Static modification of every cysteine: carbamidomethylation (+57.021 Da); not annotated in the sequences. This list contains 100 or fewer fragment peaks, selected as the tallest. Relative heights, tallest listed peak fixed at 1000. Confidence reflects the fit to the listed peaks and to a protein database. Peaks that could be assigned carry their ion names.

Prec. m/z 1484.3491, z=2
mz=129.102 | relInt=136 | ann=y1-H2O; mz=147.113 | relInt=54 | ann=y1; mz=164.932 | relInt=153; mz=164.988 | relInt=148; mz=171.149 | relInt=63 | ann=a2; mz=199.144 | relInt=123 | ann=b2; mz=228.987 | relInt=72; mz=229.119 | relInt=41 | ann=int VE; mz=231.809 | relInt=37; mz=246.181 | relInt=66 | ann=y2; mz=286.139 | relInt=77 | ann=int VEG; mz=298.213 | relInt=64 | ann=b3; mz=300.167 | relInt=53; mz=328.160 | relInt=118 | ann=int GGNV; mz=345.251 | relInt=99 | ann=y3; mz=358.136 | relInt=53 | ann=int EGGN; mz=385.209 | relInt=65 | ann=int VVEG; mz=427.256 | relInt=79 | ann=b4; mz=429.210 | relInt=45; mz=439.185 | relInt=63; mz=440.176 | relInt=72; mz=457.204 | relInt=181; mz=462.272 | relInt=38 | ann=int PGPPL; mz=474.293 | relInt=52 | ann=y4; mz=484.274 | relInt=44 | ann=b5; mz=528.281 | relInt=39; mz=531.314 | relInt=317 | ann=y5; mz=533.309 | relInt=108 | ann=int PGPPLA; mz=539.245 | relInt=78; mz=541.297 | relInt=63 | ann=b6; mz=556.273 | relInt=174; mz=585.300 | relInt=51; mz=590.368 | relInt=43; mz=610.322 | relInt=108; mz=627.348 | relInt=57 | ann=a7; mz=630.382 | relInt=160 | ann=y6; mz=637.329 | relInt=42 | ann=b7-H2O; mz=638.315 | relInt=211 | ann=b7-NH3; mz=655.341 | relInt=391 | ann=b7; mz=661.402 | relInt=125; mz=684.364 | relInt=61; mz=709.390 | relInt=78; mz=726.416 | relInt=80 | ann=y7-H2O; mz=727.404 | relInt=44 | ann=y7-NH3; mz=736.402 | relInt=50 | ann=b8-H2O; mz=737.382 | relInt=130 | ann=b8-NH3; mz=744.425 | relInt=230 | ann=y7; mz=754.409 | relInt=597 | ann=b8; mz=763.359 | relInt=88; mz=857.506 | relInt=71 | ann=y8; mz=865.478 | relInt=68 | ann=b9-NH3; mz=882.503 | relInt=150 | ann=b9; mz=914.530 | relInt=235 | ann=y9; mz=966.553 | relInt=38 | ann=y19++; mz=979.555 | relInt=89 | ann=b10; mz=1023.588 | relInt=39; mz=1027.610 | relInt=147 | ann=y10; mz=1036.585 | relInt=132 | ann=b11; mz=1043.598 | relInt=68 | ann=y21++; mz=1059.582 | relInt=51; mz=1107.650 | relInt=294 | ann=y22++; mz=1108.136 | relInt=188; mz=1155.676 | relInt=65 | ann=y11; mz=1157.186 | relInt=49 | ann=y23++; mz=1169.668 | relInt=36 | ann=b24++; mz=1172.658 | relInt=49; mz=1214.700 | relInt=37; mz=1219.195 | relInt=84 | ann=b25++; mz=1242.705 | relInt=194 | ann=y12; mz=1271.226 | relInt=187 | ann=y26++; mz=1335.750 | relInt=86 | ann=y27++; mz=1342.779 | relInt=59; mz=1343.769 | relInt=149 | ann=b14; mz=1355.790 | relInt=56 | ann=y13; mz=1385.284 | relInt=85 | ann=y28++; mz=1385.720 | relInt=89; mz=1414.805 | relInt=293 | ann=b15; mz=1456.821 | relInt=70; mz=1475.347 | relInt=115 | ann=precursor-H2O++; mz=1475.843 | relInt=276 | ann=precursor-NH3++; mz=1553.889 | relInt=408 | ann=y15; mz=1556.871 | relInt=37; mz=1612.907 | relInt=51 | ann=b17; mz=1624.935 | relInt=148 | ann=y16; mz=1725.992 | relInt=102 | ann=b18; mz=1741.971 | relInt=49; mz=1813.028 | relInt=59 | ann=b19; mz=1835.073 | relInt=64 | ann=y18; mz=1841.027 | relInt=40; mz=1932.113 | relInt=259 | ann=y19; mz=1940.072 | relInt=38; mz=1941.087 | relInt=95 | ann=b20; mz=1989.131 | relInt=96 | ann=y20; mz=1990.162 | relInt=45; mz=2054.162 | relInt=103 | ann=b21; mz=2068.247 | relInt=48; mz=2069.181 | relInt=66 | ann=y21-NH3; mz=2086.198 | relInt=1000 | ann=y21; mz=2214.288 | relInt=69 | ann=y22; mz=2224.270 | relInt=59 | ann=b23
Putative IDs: {"VVVEGGNVKPGPPLAPTLSQLGLNVGEVVK": "99%"}
Formula: C134H227N35O40
Theoretical neutral mass: 2966.6805 Da
Error: +1.1 ppm
Share of listed intensity explained: 79%
Bond coverage: 26 of 29

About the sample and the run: Conditions of this sample: organism: Metallosphaera javensis; material: whole cells; treatment: none (host monoculture). Peptides were generated by digestion with trypsin. Measured on Orbitrap Exploris 480 (HCD).